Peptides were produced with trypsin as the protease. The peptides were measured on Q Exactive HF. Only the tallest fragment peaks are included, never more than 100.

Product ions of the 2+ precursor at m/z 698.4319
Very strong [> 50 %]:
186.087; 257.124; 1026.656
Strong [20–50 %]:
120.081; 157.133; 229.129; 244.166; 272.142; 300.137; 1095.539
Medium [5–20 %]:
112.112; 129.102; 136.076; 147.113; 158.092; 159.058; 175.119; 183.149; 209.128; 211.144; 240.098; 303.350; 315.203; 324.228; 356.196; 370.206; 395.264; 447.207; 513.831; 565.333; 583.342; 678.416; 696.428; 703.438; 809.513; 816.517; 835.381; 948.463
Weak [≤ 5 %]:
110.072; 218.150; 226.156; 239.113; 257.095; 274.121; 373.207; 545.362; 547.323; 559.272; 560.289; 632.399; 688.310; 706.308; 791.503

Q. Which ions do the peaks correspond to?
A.
257.124 b3
1026.656 y10
186.087 b2
229.129 a3
183.149 internal LP-CO
816.517 y8
211.144 internal LP
129.102 y1-H2O
147.113 y1
395.264 internal ALPI
370.206 b4
703.438 y7
158.092 a2
324.228 internal LPI
513.831 y10++
583.342 internal PIIAST
240.098 b3-NH3
632.399 y6
545.362 y5
239.113 b3-H2O
373.207 internal IAST
218.150 y2

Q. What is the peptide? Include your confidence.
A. NAALPIIASTILAK
Match probability: 99%